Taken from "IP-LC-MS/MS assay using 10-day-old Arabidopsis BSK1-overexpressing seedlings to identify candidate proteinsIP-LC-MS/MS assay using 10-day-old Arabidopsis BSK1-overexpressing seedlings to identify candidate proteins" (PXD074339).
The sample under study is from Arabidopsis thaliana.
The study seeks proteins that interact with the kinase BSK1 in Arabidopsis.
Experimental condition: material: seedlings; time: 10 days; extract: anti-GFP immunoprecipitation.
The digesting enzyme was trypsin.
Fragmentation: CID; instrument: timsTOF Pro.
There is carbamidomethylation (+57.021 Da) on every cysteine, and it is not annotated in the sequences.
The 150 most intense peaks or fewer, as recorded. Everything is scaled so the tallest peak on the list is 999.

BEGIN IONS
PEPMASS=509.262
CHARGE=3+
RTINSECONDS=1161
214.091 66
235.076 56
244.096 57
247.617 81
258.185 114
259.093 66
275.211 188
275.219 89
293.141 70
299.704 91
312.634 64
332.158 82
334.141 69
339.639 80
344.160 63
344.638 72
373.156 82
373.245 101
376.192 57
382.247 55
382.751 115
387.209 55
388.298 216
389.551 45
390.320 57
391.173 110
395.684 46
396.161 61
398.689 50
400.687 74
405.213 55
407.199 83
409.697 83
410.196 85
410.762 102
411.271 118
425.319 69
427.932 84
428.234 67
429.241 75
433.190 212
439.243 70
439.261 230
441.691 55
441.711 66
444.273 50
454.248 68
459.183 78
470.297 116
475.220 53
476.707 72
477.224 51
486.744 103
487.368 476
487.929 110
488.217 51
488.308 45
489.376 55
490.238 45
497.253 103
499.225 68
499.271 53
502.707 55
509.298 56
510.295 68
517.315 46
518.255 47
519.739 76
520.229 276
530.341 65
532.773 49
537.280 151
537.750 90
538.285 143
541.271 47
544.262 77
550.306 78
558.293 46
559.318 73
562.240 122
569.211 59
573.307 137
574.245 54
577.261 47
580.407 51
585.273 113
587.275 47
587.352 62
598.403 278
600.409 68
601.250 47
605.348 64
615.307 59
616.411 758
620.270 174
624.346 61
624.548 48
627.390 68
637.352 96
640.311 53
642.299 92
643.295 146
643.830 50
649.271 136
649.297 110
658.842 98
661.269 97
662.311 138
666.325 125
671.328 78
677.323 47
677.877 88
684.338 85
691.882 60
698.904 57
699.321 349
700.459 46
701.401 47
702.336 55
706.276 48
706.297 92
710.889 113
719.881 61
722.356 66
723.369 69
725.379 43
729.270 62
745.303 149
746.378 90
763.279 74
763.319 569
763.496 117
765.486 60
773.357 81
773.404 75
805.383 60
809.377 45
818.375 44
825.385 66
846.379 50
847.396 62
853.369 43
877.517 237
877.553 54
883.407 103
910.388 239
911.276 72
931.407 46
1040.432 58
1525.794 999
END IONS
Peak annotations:
275.211	y_2
388.298	y_3
487.368	y_4
616.411	y_5
763.496	y_6
382.247	y_6²⁺
410.762	y_7²⁺
877.517	y_8
439.261	y_8²⁺
719.881	y_12²⁺
235.076	b_2
391.173	b_3
520.229	b_4
649.271	b_5
706.297	b_6
763.319	b_7
910.388	b_8
258.185	y_2-NH3
598.403	y_5-H2O
299.704	y_5-H2O²⁺
373.245	y_6-H2O²⁺
637.352	y_11-H2O²⁺
710.889	y_12-H2O²⁺
585.273	b_5-CH4SO
344.638	b_6-H2O²⁺
699.321	b_7-CH4SO
745.303	b_7-H2O
373.156	b_7-H2O²⁺
1525.794	p
244.096	EGG internal
376.192	FEV internal
433.190	M(+15.99)RE internal
562.240	M(+15.99)REE internal
Match: SM(+15.99)REEGGFEVIKK (confident, 99%)
PTMs: oxidation on M2; Calculated mass: 1524.7606 Da; Explained intensity: 45%; Backbone bonds with an ion: 11 of 12